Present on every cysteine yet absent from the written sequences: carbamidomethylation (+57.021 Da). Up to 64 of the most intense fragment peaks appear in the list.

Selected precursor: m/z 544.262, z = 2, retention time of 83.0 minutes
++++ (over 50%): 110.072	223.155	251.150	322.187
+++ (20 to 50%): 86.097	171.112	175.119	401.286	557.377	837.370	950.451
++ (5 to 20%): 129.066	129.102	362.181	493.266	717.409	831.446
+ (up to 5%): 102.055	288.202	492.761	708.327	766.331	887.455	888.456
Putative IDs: {"HLEVGDDFR": "99%"}
PTMs: none
Molecular formula: C47H70N14O16
Calculated mass: 1086.5094 Da
Backbone bonds with an ion: 5 of 8
Order not fixed by the main ion series: V4-D7
Annotation:
110.072: immonium H
322.187: y2
251.150: b2
223.155: a2
837.370: y7
175.119: y1
86.097: immonium L/I
950.451: y8
362.181: b3-H2O
102.055: immonium E
708.327: y6
766.331: b7

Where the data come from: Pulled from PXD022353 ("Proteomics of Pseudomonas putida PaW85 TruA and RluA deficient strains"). In terms of species, the sample is from Pseudomonas putida KT2440. Sample conditions: strain: PaW85 (KT2440 isogenic); material: whole cells; genotype: truA deletion; medium: M9 glucose + casamino acids; time: mid-log phase. For digestion, trypsin was used. Spectra from LTQ Orbitrap XL.